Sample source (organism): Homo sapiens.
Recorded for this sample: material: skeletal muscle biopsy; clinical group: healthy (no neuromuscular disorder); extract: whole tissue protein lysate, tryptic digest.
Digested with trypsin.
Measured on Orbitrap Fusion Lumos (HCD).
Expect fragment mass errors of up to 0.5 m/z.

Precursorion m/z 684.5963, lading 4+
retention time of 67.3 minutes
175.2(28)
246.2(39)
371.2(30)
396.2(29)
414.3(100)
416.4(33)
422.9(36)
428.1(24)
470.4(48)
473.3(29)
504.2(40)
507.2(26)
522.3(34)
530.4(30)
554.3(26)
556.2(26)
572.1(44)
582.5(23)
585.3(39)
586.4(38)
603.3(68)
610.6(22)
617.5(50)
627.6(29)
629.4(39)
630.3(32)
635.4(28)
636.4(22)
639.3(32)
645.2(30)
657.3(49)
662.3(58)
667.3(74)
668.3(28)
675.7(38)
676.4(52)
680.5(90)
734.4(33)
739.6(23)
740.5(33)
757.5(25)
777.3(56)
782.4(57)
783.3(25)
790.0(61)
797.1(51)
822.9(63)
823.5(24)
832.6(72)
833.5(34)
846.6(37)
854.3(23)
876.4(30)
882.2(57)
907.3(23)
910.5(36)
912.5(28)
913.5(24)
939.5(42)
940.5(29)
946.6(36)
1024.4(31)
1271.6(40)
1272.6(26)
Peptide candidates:
- [+27.9949]-LQHELEEAEERADIAESQVNKLR (confidence 35%)
- [+27.9949]-IQHELEEAEERADIAESQVNKLR (confidence 35%)
These differ only by I and L, which have the same mass.
Measured neutral mass: 2734.356 Da
Annotated peaks (top candidate): 175.2 -> y(1), 416.4 -> y(3), 530.4 -> y(4), 629.4 -> y(5), 757.5 -> y(6), 422.9 -> y(7)^2, 610.6 -> y(16)^3, 734.4 -> y(19)^3, 777.3 -> y(20)^3, 822.9 -> y(21)^3, 907.3 -> b(7), 554.3 -> b(9)^2, 790.0 -> b(13)^2, 846.6 -> b(14)^2, 882.2 -> b(15)^2, 946.6 -> b(16)^2